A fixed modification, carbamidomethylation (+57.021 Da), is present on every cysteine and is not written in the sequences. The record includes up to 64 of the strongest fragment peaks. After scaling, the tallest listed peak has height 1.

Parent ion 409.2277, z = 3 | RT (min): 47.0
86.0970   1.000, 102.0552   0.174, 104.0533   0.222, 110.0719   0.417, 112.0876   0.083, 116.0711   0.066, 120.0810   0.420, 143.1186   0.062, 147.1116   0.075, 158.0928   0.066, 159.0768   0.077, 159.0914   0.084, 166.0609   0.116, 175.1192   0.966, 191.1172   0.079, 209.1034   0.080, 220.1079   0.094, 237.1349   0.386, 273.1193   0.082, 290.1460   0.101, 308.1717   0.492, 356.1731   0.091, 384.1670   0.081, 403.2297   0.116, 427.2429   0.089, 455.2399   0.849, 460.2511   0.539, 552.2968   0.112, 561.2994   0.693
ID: VHAFPLTGIDR
ID confidence: 99%
Other contenders: none found
Modified residues: none
Molecular formula: C56H88N16O15
Calculated mass: 1224.6615 Da
Mass error: -0.2 ppm
Matched intensity: 86%
Bond coverage: 9 of 10
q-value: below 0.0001
Precursor neutral mass: 1224.661 Da
Annotated peaks: 175.12 y1, 290.15 y2, 403.23 y3, 460.25 y4, 561.30 y5, 237.13 b2, 308.17 b3, 455.24 b4, 552.30 b5, 158.09 y1-NH3, 273.12 y2-NH3, 427.24 a4, 159.08 internal-TG, 209.10 internal-HA, 356.17 internal-HAF, 86.10 immonium L/I, 110.07 immonium H, 112.09 immonium R-NH3, 120.08 immonium F

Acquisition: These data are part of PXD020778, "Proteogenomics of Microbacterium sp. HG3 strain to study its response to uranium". Species of origin: Microbacterium sp. The digesting enzyme was trypsin. Acquisition instrument: Q Exactive HF.